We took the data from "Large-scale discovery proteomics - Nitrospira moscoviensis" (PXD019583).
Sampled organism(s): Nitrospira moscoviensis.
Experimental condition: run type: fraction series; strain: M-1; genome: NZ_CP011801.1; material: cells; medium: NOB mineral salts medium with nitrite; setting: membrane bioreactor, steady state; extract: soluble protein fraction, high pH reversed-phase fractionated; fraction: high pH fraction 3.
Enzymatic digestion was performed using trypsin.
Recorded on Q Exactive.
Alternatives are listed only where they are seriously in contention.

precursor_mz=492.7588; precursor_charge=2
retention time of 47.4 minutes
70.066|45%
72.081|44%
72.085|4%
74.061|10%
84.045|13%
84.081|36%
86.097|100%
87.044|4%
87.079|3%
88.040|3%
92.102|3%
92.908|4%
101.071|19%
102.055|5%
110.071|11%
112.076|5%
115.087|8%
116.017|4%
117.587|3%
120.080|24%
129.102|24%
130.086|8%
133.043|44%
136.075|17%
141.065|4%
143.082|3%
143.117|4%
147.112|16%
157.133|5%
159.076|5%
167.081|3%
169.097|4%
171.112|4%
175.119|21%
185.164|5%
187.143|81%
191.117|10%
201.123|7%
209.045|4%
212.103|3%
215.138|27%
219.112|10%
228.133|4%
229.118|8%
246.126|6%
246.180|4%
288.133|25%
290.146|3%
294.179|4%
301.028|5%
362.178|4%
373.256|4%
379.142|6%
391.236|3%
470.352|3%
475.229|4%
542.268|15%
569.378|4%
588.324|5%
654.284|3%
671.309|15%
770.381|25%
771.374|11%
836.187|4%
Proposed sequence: TLVEYGFR
Posterior probability: 98%
Runners-up: nothing close
Modifications: none; Chemical formula: C46H69N11O13; Theoretical neutral mass: 983.5076 Da; Precursor mass error: -4.7 ppm; Explained intensity: 51%; Organism: Nitrospira moscoviensis; Precursor neutral mass: 983.503 Da
Explained peaks:
72.081 → immonium V
74.061 → a1
84.045 → immonium E-H2O
86.097 → immonium L/I
102.055 → immonium E
120.080 → immonium F
136.075 → immonium Y
175.119 → y1
187.143 → a2
201.123 → internal VE-CO
215.138 → b2
229.118 → internal VE
362.178 → y3-NH3
542.268 → y4
654.284 → y5-NH3
671.309 → y5
770.381 → y6